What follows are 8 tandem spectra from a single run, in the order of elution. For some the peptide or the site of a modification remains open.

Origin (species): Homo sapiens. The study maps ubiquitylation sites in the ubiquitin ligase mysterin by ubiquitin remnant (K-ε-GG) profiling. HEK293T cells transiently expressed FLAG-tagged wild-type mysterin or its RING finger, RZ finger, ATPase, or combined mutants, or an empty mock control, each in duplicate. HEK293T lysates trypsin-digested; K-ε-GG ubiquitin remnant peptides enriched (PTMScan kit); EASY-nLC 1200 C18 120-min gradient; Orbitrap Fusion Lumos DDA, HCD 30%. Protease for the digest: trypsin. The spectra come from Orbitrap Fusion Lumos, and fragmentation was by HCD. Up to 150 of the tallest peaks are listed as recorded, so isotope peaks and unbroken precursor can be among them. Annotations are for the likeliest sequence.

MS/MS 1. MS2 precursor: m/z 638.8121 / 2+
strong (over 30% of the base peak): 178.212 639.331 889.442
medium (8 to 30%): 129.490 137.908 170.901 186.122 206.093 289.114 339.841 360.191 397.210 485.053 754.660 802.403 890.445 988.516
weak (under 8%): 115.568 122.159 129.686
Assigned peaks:
* 397.210 = y3 +YSK
* 802.403 = y5 +YK(+114.04)
* 889.442 = y6 +S
* 988.516 = y7 +V
* 289.114 = b3 +SSN
* 890.445 = y6 13C
Proposed peptides:
* SSNVSYK(+114.04)YSK 85%
Monoisotopic mass: 1275.6095 Da | From protein: Cation-independent mannose-6-phosphate receptor (IGF2R, P11717)

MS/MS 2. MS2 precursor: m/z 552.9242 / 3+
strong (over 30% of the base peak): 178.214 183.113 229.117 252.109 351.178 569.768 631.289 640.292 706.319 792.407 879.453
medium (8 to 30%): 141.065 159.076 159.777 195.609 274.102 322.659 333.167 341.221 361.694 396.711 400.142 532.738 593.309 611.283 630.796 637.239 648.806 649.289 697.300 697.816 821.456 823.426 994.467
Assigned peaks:
* 252.109 = b2 +HN
* 351.178 = b3 +V
* 593.309 = b4 +K(+114.04)
* 792.407 = b6 +QA
* 396.711 = b6²⁺
* 879.453 = b7 +S
* 994.467 = b8 +D
* 569.768 = b10²⁺ +SG
* 648.806 = b12²⁺ +TG
* 706.319 = b13²⁺ +D
* 229.117 = y2-NH3
* 333.167 = b3-H2O
* 532.738 = b9-NH3²⁺
* 611.283 = b11-H2O²⁺
* 640.292 = b12-NH3²⁺
* 697.300 = b13-H2O²⁺
* 697.816 = b13-NH3²⁺
* 141.065 = internal AS-H2O
* 159.076 = internal AS
* 274.102 = internal ASD
Proposed peptides:
* HNVK(+114.04)QASDSGTGDQV 99%
Monoisotopic mass: 1655.7499 Da | From protein: Uncharacterized protein C3orf38 (C3orf38, Q5JPI3)

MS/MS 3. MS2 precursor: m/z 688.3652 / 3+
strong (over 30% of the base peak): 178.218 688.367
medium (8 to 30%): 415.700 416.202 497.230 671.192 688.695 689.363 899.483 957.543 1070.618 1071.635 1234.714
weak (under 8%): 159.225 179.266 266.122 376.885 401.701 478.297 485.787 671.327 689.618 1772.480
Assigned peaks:
* 957.543 = y8
* 1070.618 = y9 +L
* 899.483 = y15²⁺
* 266.122 = b2 +HQ
* 415.700 = b7²⁺
* 497.230 = b8²⁺ +Y
* 688.367 = precursor³⁺
* 416.202 = b7²⁺ 13C
Proposed peptides:
* HQAQIDHYLGLANK(+114.04)NVK 70%
* HQAQIDHYLGLANKNVK(+114.04) 20%
Same sequence; the site is what is uncertain.
From protein: Reticulon-4 (RTN4, Q9NQC3)

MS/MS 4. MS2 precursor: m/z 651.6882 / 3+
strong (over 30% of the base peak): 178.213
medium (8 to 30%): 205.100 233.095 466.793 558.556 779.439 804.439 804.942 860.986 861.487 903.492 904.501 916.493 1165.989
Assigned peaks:
* 779.439 = y7
* 916.493 = y8 +H
* 804.439 = y14²⁺
* 860.986 = y15²⁺ +L
* 233.095 = b2 +TM
* 205.100 = a2
* 804.942 = y14²⁺ 13C
* 861.487 = y15²⁺ 13C
Proposed peptides:
* TMLAK(+114.04)AVAHHTTAAFIR 90%
Monoisotopic mass: 1952.0414 Da | From protein: 26S proteasome regulatory subunit 6B (PSMC4, P43686)

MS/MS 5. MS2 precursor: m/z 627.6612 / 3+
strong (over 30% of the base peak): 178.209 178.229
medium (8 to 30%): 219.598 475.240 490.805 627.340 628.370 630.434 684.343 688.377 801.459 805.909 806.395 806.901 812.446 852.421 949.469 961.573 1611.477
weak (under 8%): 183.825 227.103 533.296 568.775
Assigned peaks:
* 852.421 = y8
* 949.469 = y9 +P
* 475.240 = y9²⁺
* 688.377 = b5
* 801.459 = b6 +L
Proposed peptides:
* FK(+114.04)GQILMPNIGYGSNK 90%
Monoisotopic mass: 1879.9615 Da | From protein: Large ribosomal subunit protein eL32 (RPL32, P62910)

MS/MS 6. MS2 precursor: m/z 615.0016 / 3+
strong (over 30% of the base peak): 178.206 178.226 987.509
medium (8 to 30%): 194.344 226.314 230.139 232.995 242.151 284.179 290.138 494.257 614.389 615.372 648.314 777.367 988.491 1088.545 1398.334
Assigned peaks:
* 648.314 = y4
* 777.367 = y5 +E
* 987.509 = y7 +PL
* 494.257 = y7²⁺
* 1088.545 = y8 +T
* 242.151 = b2 +LQ
Proposed peptides:
* LQLLTWTPLEAK(+114.04)C(+57.02)R 90%
Monoisotopic mass: 1841.9822 Da | From protein: PAX3- and PAX7-binding protein 1 (PAXBP1, Q9Y5B6)

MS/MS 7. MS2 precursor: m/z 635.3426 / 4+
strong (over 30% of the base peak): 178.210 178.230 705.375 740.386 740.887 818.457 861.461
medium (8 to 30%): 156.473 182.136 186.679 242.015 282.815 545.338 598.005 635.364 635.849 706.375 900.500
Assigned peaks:
* 545.338 = y5
* 705.375 = y6 +C(+57.02)
* 818.457 = y7 +I
* 740.386 = b12²⁺
* 706.375 = y6 13C
* 740.887 = b12²⁺ 13C
Proposed peptides:
* K(+114.04)GIFPEPERDPVIQIC(+57.02)SLGLR 60%

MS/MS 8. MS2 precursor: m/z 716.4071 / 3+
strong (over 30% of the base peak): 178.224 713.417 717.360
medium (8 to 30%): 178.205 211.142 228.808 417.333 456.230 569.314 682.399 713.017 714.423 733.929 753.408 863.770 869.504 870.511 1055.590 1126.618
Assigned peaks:
* 713.417 = y6
* 869.504 = y8 +GV
* 1055.590 = y9 +W
* 1126.618 = y10 +A
* 211.142 = b2 +LP
* 456.230 = b4 +MN
* 569.314 = b5 +L
* 682.399 = b6 +L
* 753.408 = internal PK(+114.04)AWGV
* 714.423 = y6 13C
* 870.511 = y8 13C
Proposed peptides:
* LPMNLLPK(+114.04)AWGVPQDLIK 90%
Monoisotopic mass: 2146.1973 Da | From protein: Deubiquitinating protein VCPIP1 (VCPIP1, Q96JH7)